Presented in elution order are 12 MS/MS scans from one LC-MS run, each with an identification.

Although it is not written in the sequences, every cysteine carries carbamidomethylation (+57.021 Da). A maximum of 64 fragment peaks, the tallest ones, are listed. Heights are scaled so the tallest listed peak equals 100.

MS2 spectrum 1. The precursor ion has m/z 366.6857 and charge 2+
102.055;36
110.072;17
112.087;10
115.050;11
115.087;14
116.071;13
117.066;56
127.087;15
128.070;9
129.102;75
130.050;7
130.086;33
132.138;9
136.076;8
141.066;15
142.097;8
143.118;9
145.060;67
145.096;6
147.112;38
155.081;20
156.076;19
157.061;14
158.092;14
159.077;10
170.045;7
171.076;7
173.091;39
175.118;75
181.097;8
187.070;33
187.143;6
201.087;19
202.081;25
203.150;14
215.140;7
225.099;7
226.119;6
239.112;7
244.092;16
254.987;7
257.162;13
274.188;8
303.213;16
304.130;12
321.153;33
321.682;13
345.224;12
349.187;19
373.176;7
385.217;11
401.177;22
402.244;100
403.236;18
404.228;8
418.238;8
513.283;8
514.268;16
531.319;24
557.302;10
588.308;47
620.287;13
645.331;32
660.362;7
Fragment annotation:
y1	175.12
y2	274.19
y3	345.22
y4	402.24
y6	588.31
y7	645.33
b2	145.06
b3	202.08
y1-NH3	158.09
y2-NH3	257.16
y4-NH3	385.22
a2	117.07
internal GGE	244.09
immonium E	102.06
immonium R-NH3	112.09
Call: SGGEGAVR
Reliability: high
Alternative assignments: none close
PTMs: none
Elemental formula: C28H49N11O12
Intensity explained: 41%
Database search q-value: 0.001
Order not shown by the fragments: none

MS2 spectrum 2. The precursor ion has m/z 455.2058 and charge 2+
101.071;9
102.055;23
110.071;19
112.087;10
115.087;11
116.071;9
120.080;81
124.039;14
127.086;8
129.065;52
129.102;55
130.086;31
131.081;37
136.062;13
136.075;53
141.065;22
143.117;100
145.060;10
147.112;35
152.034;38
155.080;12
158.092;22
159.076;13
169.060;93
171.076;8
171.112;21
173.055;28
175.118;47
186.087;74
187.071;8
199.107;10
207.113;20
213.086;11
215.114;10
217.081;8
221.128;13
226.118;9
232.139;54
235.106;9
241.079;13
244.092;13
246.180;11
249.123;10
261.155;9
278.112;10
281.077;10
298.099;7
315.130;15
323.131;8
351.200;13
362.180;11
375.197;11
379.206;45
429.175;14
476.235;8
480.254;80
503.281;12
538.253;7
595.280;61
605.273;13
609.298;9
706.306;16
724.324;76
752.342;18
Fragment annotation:
y1	175.12
y2	232.14
y3	379.21
y4	480.25
y5	595.28
y6	724.32
b2	186.09
b3	315.13
y2-NH3	215.11
y3-NH3	362.18
y6-H2O	706.31
b2-NH3	169.06
b3-NH3	298.10
a2	158.09
internal DT	217.08
internal TF-CO	221.13
internal TF	249.12
immonium Q	101.07
immonium E	102.06
immonium R-NH3	112.09
immonium F	120.08
Call: GQEDTFGR
Reliability: high
Alternative assignments: none close
PTMs: none
Elemental formula: C37H56N12O15
Intensity explained: 48%
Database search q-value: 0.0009
Order not shown by the fragments: G1-Q2

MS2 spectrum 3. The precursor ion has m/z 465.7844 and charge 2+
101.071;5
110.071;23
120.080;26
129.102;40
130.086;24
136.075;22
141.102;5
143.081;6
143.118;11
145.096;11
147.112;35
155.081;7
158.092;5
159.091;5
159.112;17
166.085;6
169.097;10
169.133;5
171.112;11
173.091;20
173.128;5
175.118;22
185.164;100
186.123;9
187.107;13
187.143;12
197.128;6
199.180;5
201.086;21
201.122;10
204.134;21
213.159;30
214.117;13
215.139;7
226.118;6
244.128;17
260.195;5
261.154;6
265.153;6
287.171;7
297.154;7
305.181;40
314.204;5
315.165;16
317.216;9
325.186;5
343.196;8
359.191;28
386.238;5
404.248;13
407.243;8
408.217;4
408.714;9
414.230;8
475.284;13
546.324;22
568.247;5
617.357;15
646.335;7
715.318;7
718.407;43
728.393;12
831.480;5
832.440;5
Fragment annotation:
y1	147.11
y2	204.13
y3	305.18
y4	404.25
y5	475.28
y6	546.32
y7	617.36
y8	718.41
b2	213.16
b3	314.20
y1-H2O	129.10
y1-NH3	130.09
y2-H2O	186.12
y2-NH3	187.11
y3-H2O	287.17
y4-H2O	386.24
y6-NH3 2+	265.15
y9-H2O 2+	407.24
a2	185.16
internal AA	143.08
internal AV-CO	143.12
internal TA-CO	145.10
internal TA-H2O	155.08
internal AV	171.11
internal TA	173.09
internal VT-CO	173.13
internal LT-CO	187.14
internal LT-H2O	197.13
internal VT	201.12
internal AAA	214.12
internal LT	215.14
internal TAA-H2O	226.12
internal TAA	244.13
internal TAAA	315.17
internal AAVT	343.20
Call: VLTAAAVTGK
Reliability: high
Alternative assignments: none close
PTMs: none
Elemental formula: C41H75N11O13
Intensity explained: 67%
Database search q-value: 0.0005
Order not shown by the fragments: V1-L2

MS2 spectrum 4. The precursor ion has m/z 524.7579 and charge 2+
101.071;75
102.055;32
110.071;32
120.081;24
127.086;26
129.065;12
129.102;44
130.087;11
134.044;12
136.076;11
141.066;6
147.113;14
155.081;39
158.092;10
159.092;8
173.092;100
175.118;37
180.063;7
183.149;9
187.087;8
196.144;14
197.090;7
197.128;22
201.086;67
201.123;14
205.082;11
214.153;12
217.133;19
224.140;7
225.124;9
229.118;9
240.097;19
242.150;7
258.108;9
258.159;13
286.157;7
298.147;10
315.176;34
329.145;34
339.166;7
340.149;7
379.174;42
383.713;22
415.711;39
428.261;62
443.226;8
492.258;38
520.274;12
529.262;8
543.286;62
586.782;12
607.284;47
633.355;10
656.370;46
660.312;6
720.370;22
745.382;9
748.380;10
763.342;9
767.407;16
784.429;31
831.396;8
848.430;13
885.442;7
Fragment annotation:
y1	175.12
y3	379.17
y4	492.26
y5	607.28
y6	720.37
y7	848.43
b2	201.09
b3	329.15
y1-NH3	158.09
y3-CH4SO	315.18
y4-CH4SO	428.26
y5-CH4SO	543.29
y6-CH4SO	656.37
y7-CH4SO	784.43
y7-NH3	831.40
y7-H2O 2+	415.71
a2	173.09
immonium Q	101.07
immonium E	102.06
Call: AEQLDLGM(ox)R
Reliability: high
Alternative assignments: none close
PTMs: oxidation on M8
Elemental formula: C42H73N13O16S
Intensity explained: 57%
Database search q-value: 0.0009
Order not shown by the fragments: A1-E2, G7-M8

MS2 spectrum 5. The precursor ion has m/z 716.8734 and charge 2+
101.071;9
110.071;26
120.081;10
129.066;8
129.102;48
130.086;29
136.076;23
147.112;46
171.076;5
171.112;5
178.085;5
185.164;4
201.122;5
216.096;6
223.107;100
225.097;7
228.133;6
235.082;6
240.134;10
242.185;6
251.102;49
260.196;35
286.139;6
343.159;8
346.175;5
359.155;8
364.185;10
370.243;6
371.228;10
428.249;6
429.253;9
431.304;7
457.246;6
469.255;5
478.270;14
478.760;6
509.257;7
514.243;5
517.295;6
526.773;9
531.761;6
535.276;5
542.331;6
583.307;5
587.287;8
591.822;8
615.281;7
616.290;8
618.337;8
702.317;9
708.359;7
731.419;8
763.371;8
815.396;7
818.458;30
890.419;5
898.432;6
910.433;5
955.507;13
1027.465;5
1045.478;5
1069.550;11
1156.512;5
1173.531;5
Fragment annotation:
y1	147.11
y2	260.20
y4	517.30
y5	618.34
y6	731.42
y7	818.46
y8	955.51
y8 2+	478.27
y9	1069.55
y9 2+	535.28
y10 2+	591.82
b2	251.10
b3	364.19
b5	615.28
b6	702.32
b7	815.40
b9	1045.48
b10	1173.53
b10 2+	587.29
y1-H2O	129.10
y1-NH3	130.09
y2-H2O	242.19
y3-H2O	370.24
y3-NH3	371.23
y8-H2O 2+	469.26
y9-NH3 2+	526.77
y10-NH3 2+	583.31
b3-H2O	346.18
b8-H2O	898.43
b9-H2O	1027.47
b9-H2O 2+	514.24
b10-NH3	1156.51
a2	223.11
prec-NH3 2+	708.36
internal SL	201.12
internal HS	225.10
internal LN	228.13
internal TEQ	359.16
immonium Q	101.07
immonium H	110.07
immonium Y	136.08
Call: SYLNHSLTEQLK
Reliability: high
Alternative assignments: none close
PTMs: none
Elemental formula: C63H101N17O21
Intensity explained: 80%
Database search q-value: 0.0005
Order not shown by the fragments: S1-Y2

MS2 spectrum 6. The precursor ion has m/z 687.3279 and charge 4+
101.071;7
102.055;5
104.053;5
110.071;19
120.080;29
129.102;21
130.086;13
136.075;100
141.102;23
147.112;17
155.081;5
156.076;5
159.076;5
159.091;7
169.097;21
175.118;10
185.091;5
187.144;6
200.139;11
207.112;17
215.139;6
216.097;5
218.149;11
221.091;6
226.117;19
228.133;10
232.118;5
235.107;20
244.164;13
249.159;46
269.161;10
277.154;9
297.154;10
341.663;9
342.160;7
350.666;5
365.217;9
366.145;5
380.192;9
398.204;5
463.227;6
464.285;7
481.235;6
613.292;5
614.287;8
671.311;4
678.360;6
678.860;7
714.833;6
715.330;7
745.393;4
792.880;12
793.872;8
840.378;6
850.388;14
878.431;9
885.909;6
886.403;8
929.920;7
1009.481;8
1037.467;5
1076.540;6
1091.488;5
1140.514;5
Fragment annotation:
y1	147.11
y2	218.15
y3	365.22
y4	464.29
y9	1091.49
y12 2+	714.83
y14 2+	792.88
y15 2+	850.39
y16 2+	885.91
b2	277.15
y1-H2O	129.10
y1-NH3	130.09
y2-H2O	200.14
a2	249.16
internal PA-CO	141.10
internal SA	159.08
internal PA	169.10
internal TN	216.10
internal PAG	226.12
internal IN	228.13
internal PAGA	297.15
internal PAGAT	398.20
immonium H	110.07
immonium F	120.08
immonium Y	136.08
y12 2+ 13C	715.33
y16 2+ 13C	886.40
Call: LYPAGATTNSADGVSHINHCTDVFAK
Reliability: fairly high
Alternative assignments: none close
PTMs: only the fixed ones
Elemental formula: C118H180N34O40S
Intensity explained: 63%
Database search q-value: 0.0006
Order not shown by the fragments: L1-Y2, P3-S10, G13-V14, S15-I17, N18-D22

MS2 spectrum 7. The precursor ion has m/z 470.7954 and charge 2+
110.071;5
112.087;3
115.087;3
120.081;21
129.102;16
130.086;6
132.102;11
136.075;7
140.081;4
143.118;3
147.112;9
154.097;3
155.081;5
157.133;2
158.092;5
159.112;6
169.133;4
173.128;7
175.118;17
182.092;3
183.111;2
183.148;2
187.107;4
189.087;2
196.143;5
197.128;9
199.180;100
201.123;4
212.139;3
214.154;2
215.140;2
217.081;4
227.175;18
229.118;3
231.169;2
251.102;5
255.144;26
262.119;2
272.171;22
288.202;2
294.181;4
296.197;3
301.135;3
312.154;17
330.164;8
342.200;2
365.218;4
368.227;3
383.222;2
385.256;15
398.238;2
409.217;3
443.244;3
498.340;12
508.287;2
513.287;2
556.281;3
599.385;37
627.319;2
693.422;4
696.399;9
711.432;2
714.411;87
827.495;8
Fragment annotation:
y1	175.12
y2	272.17
y3	385.26
y4	498.34
y5	599.39
y6	714.41
y7	827.50
b2	227.18
b3	342.20
b4	443.24
y1-NH3	158.09
y2-NH3	255.14
y3-NH3	368.23
y6-H2O	696.40
a2	199.18
internal DT-CO	189.09
internal TI-H2O	197.13
internal ID-CO	201.12
internal TI	215.14
internal DT	217.08
internal ID	229.12
internal IDT-H2O	312.15
internal IDT	330.16
immonium R-NH3	112.09
Call: LIDTIIPR
Reliability: high
Alternative assignments: none close
PTMs: none
Elemental formula: C43H77N11O12
Intensity explained: 70%
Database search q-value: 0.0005
Order not shown by the fragments: none

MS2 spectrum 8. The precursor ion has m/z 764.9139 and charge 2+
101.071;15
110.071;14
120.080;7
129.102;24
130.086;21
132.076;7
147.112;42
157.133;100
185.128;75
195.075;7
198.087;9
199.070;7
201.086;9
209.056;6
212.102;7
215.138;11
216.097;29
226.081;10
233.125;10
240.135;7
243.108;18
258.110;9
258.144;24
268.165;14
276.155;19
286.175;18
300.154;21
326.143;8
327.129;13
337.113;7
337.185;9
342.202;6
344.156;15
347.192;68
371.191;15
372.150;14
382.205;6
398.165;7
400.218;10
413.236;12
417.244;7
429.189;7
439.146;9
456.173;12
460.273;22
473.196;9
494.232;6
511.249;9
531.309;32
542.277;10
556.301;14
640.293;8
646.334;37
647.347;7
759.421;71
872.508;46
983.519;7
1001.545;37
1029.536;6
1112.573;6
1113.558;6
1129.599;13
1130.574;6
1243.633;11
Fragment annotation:
y1	147.11
y2	276.16
y3	347.19
y4	460.27
y5	531.31
y6	646.33
y7	759.42
y8	872.51
y9	1001.55
y10	1129.60
y11	1243.63
b2	185.13
b3	286.18
b4	400.22
y1-H2O	129.10
y1-NH3	130.09
y2-H2O	258.14
y10-NH3	1112.57
y10-H2O 2+	556.30
b3-H2O	268.17
b4-H2O	382.21
b5-NH3	511.25
b6-NH3	640.29
a2	157.13
internal TN-H2O	198.09
internal AE	201.09
internal LT	215.14
internal TN	216.10
internal NQ	243.11
internal QE	258.11
internal LDA	300.15
internal TNQ-H2O	326.14
internal ILD	342.20
internal TNQ	344.16
internal QEI	371.19
internal NQE	372.15
internal ILDA	413.24
internal TNQE	473.20
immonium Q	101.07
Call: ALTNQEILDAIAEK
Reliability: high
Alternative assignments: none close
PTMs: none
Elemental formula: C66H113N17O24
Intensity explained: 82%
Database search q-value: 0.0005
Order not shown by the fragments: A1-L2

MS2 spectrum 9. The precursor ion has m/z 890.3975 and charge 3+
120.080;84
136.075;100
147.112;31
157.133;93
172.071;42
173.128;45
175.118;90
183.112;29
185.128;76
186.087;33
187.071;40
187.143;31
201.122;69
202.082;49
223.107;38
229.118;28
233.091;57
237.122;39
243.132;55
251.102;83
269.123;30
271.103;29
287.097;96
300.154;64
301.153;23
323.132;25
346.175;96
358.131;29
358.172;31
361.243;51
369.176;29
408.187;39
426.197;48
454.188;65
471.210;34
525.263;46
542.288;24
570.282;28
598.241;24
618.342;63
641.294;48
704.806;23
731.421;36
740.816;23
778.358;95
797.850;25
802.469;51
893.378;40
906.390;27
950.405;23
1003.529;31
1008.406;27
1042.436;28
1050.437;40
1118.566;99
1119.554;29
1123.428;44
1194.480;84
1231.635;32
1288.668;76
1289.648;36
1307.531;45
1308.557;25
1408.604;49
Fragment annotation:
y1	175.12
y5	641.29
y6	778.36
y7	893.38
y8	1008.41
y9	1123.43
y10	1194.48
y11	1307.53
y12	1408.60
y12 2+	704.81
y16 2+	906.39
y19 2+	1050.44
b2	185.13
b3	300.15
b5	471.21
b6	570.28
b5-NH3	454.19
a2	157.13
a6	542.29
internal DGN	287.10
internal ADGN	358.13
immonium F	120.08
Call: LADGNVSNSFANATIADDDHGFFDR
Reliability: high
Alternative assignments: none close
PTMs: none
Elemental formula: C114H165N33O42
Intensity explained: 40%
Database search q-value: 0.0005
Order not shown by the fragments: L1-A2, G4-N5, S7-S9, F10-A13, G21-D24

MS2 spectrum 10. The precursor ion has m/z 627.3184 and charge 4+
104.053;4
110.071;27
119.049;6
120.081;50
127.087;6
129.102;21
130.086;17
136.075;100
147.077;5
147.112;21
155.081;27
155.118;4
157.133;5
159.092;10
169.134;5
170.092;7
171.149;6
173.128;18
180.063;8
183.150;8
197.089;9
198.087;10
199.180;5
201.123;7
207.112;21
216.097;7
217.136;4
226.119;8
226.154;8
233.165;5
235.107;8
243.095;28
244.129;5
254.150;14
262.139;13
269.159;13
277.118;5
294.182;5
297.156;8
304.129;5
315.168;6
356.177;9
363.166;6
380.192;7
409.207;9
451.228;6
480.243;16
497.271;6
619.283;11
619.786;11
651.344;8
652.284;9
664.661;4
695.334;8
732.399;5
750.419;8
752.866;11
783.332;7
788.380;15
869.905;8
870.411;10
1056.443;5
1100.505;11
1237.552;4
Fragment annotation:
y1	147.11
y2	262.14
y3	409.21
y4	480.24
y6	652.28
y7	783.33
y10	1100.51
y11	1237.55
y11 2+	619.28
y14 2+	752.87
y15 2+	788.38
y16 2+	869.91
y19 3+	664.66
b3	216.10
b4	315.17
y1-H2O	129.10
y1-NH3	130.09
y2-H2O	244.13
b3-H2O	198.09
b4-H2O	297.16
b6-H2O	497.27
b8-H2O	651.34
b9-H2O	750.42
internal PG-CO	127.09
internal PG	155.08
internal TV-CO	173.13
internal TV	201.12
internal YA-CO	207.11
internal AGP	226.12
internal YA	235.11
internal PGV	254.15
immonium M	104.05
immonium H	110.07
immonium F	120.08
immonium Y	136.08
y11 2+ 13C	619.79
y16 2+ 13C	870.41
Call: GGTVSIPGVYAGPIHGFLMGDAFDK
Reliability: high
Alternative assignments: none close
PTMs: none
Elemental formula: C115H172N28O33S
Intensity explained: 73%
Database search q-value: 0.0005
Order not shown by the fragments: G1-T3, S5-I6, P7-V9, G12-I14, G16-L18, G20-D21

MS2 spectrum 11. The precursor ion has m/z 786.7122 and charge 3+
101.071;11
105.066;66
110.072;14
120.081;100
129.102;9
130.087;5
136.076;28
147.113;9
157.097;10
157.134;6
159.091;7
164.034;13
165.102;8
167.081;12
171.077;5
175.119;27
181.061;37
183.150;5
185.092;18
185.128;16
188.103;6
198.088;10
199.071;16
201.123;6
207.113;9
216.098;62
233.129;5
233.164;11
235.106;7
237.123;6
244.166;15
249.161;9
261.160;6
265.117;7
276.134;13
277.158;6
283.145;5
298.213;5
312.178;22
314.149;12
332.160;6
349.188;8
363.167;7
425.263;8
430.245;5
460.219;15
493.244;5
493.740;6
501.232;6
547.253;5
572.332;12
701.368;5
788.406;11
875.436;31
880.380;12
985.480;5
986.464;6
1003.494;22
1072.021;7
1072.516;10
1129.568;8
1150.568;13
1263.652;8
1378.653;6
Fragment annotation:
y1	175.12
y2	312.18
y3	425.26
y4	572.33
y5	701.37
y6	788.41
y7	875.44
y8	1003.49
y9	1150.57
y10	1263.65
y18 2+	1072.02
b2	216.10
b5	547.25
y8-H2O	985.48
y8-NH3	986.46
y8-H2O 2+	493.24
y8-NH3 2+	493.74
b2-H2O	198.09
b2-NH3	199.07
a2	188.10
internal PS-CO	157.10
internal PS-H2O	167.08
internal PS	185.09
internal SF-CO	207.11
internal LF-CO	233.16
internal SF	235.11
internal LF	261.16
internal FQ	276.13
internal PSF-H2O	314.15
internal PSF	332.16
internal SFQ	363.17
internal QPSF	460.22
immonium Q	101.07
immonium H	110.07
immonium F	120.08
y18 2+ 13C	1072.52
Call: SQPSFQSFADLFQSSEFIHR
Reliability: high
Alternative assignments: none close
PTMs: none
Elemental formula: C107H152N28O33
Intensity explained: 63%
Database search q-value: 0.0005
Order not shown by the fragments: S1-Q2, P3-F5, Q6-D10

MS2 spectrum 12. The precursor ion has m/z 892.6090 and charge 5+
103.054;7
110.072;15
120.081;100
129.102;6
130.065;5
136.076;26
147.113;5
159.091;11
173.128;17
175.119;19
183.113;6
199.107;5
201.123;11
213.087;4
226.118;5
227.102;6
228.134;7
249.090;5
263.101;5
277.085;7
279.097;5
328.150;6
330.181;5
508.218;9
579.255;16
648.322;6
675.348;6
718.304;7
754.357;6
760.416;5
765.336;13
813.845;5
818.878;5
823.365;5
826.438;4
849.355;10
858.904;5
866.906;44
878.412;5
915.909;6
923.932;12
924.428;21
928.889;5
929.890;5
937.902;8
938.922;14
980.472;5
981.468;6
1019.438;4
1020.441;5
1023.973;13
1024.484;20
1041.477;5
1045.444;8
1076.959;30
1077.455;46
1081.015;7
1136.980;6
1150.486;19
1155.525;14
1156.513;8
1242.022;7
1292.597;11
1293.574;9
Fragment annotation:
y1	175.12
y4	508.22
y5	579.26
y6	765.34
y7	878.41
y8	1041.48
y9	1155.53
y14 2+	866.91
y15 2+	923.93
y16 2+	980.47
b2	277.09
b7	849.36
b15 2+	813.85
b17 2+	937.90
b18 2+	1019.44
b19 2+	1076.96
b19 3+	718.30
b20 2+	1150.49
b2-CH4SO	213.09
b22-NH3 2+	1242.02
a2	249.09
internal IS-CO	173.13
internal IS-H2O	183.11
internal EP-CO	199.11
internal IS	201.12
internal PQ	226.12
internal EP	227.10
internal LN	228.13
internal DF	263.10
internal YD	279.10
internal PET	328.15
immonium H	110.07
immonium F	120.08
immonium Y	136.08
immonium W	159.09
y15 2+ 13C	924.43
b19 2+ 13C	1077.46
Call: M(ox)EPDRGFPQAASAHDTFYDFISLNPETLHNYLWAMSDR
Reliability: high
Alternative assignments: none close
PTMs: oxidation on M1
Elemental formula: C199H284N52O62S2
Intensity explained: 74%
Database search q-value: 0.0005
Order not shown by the fragments: M1-E2, P3-F7, P8-D15, T16-F17, I21-S22, P25-H29, M35-D37

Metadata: Digestion: trypsin. Peptides were fragmented with HCD and the spectra were recorded on Q Exactive.